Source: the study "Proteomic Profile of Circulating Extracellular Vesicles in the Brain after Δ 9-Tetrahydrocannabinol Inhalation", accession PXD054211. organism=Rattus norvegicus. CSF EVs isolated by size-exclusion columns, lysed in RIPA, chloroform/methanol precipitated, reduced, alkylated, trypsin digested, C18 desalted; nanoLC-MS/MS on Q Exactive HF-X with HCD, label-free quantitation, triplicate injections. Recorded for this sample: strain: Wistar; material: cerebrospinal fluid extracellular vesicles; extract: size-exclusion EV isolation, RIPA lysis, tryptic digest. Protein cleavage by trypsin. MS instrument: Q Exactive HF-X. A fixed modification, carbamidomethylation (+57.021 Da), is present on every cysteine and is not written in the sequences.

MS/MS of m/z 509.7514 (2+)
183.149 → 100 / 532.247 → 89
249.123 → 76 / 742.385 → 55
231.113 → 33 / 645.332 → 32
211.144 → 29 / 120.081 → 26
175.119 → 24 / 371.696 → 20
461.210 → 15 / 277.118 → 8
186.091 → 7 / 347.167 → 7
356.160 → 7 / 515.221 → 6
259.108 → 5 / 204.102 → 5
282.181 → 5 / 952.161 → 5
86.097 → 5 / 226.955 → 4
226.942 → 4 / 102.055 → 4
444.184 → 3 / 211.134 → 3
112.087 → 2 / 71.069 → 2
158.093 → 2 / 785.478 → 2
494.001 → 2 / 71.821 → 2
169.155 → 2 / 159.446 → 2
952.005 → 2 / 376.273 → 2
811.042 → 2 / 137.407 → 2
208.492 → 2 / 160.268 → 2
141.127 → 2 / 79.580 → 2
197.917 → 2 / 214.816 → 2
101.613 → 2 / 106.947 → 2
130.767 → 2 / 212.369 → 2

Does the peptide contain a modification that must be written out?
The answer is no.

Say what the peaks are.
86.097 [immonium L/I], 102.055 [a1+], 112.087 [immonium R-NH3], 120.081 [immonium F], 158.093 [y1-NH3+], 175.119 [y1+], 183.149 [int(PI-CO)], 211.144 [int(PI)], 249.123 [a2+], 259.108 [b2-H2O+], 277.118 [b2+], 282.181 [int(PIA)], 347.167 [y3+], 356.160 [b3-H2O+], 371.696 [y7++], 444.184 [y4-NH3+], 461.210 [y4+], 515.221 [y5-NH3+], 532.247 [y5+], 645.332 [y6+], 742.385 [y7+]

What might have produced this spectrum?
EFPIANGDR
Assignment confidence: very high, 99%

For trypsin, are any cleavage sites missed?
Zero missed sites.

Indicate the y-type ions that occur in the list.
y1, y3, y4, y5, y6 and y7.